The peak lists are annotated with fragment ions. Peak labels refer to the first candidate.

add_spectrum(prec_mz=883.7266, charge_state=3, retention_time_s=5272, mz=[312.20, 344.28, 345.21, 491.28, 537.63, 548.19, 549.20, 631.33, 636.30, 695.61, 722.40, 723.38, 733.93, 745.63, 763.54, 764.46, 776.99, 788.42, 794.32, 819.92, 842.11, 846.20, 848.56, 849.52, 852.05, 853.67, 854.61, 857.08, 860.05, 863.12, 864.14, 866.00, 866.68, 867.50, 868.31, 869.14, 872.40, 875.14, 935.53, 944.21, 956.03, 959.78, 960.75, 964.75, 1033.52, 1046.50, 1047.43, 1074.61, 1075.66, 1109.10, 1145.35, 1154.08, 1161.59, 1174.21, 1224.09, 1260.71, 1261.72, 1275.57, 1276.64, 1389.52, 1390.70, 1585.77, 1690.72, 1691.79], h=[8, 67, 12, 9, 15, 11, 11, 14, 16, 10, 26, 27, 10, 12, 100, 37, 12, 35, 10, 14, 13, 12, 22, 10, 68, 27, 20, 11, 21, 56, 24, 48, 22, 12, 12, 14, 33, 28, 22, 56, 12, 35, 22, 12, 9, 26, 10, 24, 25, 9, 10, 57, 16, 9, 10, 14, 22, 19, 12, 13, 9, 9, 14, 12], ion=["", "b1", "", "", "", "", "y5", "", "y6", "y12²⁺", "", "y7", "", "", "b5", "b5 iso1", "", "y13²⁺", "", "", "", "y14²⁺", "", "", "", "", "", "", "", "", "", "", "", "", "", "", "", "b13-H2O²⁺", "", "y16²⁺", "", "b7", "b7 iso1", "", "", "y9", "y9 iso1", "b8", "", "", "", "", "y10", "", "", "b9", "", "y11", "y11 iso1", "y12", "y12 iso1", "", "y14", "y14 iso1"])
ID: (+229.16)-NPPPQPVDWNNDYC(+57.02)SSGGMQ(+0.98)R - 40%

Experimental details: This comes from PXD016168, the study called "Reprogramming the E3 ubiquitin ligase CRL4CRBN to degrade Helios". The sample derives from Homo sapiens. Conditions of this sample: run type: fraction series; strain: Jurkat; material: cells; health: T-cell acute lymphoblastic leukemia cell line; time: 4 hours; tmt channels: vehicle (DMSO) x3, ALV1 1 µM, ALV2 1 µM; fraction: 19. Protein digestion was performed with trypsin. Which instrument and fragmentation? Orbitrap Fusion Lumos and CID. Fragments were measured at unit resolution, so match them within 0.5 m/z.